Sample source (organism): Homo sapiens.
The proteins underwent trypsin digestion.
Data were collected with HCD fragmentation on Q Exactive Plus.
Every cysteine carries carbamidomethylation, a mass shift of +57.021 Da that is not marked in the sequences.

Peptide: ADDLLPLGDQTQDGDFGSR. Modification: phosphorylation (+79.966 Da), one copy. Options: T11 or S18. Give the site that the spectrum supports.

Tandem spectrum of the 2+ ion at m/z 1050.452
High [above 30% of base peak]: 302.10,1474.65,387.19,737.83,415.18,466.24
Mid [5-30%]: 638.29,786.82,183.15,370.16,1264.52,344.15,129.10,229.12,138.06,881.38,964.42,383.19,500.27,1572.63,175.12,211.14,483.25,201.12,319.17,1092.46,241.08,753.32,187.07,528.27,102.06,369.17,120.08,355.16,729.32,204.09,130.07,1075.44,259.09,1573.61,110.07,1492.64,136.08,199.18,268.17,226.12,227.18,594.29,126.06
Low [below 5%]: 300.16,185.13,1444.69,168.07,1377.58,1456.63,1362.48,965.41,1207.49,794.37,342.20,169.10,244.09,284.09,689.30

Modified at T11: ADDLLPLGDQT(ph)QDGDFGSR. The ion evidence from y4 at 466.24, y6 at 638.29 and y8 at 881.38 matches a modified T11 and not a modification on S18.

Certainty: high
Labelled peaks:
ion	m/z
y1	175.12
y3	319.17
y4	466.24
y6	638.29
y7	753.32
y8	881.38
y12	1362.48
y14	1572.63
y14²⁺	786.82
b2	187.07
b3	302.10
b4	415.18
b5	528.27
y9-H3PO4	964.42
y10-H3PO4	1092.46
y11-H3PO4	1207.49
y12-H3PO4	1264.52
y13-H3PO4²⁺	689.30
y14-H3PO4	1474.65
y14-H3PO4²⁺	737.83
y15-H3PO4²⁺	794.37
b3-H2O	284.09
a4	387.19
a5	500.27
internal LP-CO	183.15
internal LL-CO	199.18
internal DL-CO	201.12
internal LP	211.14
internal LL	227.18
internal DL	229.12
internal DQ	244.09
internal PLG	268.17
internal DLL	342.20
internal DDL	344.15
internal PLGD	383.19
imm(F)	120.08